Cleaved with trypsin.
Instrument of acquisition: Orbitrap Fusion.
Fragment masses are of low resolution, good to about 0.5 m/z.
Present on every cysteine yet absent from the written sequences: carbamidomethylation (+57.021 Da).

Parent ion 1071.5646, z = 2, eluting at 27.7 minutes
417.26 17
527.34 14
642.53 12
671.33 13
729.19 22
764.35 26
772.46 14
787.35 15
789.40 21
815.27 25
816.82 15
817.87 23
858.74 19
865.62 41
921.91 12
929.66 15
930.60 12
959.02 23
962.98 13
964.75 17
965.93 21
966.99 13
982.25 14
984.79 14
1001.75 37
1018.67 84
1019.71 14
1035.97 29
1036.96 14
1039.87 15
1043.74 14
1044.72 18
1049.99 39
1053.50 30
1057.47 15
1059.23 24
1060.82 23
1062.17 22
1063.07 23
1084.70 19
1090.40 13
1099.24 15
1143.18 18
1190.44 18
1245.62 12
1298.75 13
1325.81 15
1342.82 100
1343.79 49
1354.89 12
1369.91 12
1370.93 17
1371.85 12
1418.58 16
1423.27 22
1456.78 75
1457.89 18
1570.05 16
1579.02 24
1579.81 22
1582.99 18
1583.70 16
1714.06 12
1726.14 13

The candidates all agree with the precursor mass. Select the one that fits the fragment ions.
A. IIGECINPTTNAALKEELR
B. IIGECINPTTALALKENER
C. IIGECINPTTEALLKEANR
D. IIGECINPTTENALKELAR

A, namely IIGECINPTTNAALKEELR. b and y ions matched in the spectrum: 14 for A, 11 for B, 10 for C and 10 for D.

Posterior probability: 99%
Matched peaks: 417.26 -> y3; 787.35 -> y6; 858.74 -> y7; 929.66 -> y8; 1043.74 -> y9; 1245.62 -> y11; 1342.82 -> y12; 1456.78 -> y13; 729.19 -> y13++; 1570.05 -> y14; 865.62 -> y15++; 1726.14 -> b16; 984.79 -> b18++; 1325.81 -> y12-NH3; 1579.02 -> b15-H2O; 772.46 -> a7; 1343.79 -> y12 isotope; 1457.89 -> y13 isotope